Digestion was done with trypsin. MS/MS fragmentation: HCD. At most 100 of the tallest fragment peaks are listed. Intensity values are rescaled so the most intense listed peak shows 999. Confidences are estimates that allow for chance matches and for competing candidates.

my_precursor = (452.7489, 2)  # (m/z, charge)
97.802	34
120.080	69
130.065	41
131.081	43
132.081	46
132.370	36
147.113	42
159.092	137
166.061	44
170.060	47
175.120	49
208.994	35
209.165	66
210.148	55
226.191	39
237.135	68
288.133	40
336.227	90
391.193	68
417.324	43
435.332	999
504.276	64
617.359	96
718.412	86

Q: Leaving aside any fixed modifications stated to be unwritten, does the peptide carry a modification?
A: Nope.

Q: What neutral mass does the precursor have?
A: Mass (neutral) 903.483 Da, computed as (m/z − 1.00728) × 2.

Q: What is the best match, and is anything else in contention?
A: WTILSER, confident, 99%

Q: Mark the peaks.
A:
159.092 W immonium
175.120 y_1
288.133 b_2
391.193 y_3
504.276 y_4
617.359 y_5
718.412 y_6

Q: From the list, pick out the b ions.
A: b2.

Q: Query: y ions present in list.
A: y1, y3, y4, y5 and y6.